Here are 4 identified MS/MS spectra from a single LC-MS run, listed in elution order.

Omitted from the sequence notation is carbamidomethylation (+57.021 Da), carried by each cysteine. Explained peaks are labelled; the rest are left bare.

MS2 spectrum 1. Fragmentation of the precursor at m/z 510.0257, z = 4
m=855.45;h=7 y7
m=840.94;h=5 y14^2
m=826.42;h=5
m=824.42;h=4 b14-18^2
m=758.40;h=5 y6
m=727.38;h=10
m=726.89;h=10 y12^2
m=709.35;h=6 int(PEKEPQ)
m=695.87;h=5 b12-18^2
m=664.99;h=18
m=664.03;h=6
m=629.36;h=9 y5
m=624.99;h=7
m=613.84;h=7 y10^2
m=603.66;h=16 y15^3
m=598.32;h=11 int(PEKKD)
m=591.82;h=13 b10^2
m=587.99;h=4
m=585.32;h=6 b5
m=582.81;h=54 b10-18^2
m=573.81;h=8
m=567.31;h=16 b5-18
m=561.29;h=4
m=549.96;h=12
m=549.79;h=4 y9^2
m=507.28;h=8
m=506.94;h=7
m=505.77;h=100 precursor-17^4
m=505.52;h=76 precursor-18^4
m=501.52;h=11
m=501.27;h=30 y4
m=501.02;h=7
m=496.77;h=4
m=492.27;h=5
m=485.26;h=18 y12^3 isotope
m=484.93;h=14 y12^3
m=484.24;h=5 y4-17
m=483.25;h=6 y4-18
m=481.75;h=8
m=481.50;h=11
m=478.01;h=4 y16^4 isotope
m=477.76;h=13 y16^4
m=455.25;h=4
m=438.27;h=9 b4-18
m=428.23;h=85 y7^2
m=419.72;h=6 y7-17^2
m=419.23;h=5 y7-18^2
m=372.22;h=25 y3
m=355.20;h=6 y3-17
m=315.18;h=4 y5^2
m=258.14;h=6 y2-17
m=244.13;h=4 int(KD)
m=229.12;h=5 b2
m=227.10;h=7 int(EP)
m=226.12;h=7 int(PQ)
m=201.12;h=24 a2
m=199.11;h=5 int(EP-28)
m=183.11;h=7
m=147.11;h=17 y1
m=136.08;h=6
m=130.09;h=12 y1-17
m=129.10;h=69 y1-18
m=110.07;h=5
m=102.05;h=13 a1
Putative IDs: {"EVKVEPEKKDPEKEPQK": "99%"}

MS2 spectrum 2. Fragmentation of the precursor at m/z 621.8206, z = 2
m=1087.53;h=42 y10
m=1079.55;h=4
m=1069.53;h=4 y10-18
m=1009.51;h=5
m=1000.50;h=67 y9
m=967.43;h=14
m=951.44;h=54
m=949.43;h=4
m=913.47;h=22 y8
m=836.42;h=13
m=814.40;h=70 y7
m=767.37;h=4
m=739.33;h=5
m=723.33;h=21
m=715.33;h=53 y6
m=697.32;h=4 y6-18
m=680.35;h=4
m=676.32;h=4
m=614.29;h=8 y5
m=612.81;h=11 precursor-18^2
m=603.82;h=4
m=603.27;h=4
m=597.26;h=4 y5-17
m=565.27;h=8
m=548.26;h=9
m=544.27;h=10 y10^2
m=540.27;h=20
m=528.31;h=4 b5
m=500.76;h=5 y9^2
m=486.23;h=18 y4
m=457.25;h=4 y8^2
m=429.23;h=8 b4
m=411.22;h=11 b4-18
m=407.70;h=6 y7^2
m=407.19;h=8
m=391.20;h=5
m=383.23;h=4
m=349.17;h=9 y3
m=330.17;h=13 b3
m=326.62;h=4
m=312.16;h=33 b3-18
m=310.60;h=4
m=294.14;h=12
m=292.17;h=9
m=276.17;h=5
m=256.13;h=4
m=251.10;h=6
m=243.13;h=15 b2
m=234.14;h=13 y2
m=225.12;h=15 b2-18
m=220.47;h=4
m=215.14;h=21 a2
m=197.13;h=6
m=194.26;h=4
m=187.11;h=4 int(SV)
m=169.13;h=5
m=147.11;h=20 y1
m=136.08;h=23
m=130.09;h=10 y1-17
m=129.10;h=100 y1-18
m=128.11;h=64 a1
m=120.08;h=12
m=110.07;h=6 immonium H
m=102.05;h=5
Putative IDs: {"[+42.0106]-LSSVVTQHDSK": "99%"}

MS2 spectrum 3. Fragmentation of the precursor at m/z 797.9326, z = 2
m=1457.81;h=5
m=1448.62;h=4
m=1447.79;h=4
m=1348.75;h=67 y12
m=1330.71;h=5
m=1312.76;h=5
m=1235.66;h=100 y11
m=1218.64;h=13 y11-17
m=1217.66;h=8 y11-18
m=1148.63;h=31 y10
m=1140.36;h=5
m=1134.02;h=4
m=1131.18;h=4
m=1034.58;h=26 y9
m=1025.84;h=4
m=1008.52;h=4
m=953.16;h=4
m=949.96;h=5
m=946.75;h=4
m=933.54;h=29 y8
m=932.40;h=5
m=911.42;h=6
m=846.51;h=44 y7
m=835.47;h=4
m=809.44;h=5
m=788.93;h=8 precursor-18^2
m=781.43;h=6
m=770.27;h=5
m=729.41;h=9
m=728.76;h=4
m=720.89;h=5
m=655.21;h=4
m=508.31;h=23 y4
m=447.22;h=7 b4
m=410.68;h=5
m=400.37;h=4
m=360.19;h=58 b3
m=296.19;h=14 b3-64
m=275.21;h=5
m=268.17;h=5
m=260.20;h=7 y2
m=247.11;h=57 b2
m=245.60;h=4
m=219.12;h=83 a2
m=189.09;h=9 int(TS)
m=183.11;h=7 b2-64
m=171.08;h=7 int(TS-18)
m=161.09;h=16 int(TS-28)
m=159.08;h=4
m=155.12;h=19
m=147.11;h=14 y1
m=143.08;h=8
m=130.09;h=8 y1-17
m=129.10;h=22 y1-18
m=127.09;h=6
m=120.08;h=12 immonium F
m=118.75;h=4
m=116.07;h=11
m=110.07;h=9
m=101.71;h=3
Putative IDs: {"M[+15.9949]VLSNTSPQITFLK": "99%"}

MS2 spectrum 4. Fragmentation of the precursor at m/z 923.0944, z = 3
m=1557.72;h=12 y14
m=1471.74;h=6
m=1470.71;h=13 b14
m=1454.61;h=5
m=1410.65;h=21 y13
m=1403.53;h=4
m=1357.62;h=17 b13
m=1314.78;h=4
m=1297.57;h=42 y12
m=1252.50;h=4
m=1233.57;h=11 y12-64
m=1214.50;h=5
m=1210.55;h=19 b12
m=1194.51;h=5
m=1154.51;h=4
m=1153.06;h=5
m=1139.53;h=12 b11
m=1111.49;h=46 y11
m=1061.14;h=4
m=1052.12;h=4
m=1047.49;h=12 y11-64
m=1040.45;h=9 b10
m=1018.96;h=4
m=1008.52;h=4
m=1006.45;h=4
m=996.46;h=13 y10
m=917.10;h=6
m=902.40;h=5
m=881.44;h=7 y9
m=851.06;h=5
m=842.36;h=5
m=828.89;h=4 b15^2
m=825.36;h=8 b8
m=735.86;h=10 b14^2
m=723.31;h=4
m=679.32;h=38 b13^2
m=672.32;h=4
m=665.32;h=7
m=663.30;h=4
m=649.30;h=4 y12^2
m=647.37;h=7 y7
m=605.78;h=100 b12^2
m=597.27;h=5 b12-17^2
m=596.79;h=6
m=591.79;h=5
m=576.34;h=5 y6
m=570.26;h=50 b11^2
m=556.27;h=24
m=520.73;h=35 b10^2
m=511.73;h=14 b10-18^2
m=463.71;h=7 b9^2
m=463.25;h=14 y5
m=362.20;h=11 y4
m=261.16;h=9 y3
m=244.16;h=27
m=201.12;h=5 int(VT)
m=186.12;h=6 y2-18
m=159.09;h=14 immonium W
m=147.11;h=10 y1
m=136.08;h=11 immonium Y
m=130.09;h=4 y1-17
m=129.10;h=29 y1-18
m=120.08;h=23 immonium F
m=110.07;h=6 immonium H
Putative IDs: {"YGGHSSHVTNVAFLWDDSM[+15.9949]ALTTGGK": "99%"}

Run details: The sample comes from Homo sapiens. Cleavage enzyme: trypsin. Fragmentation | HCD.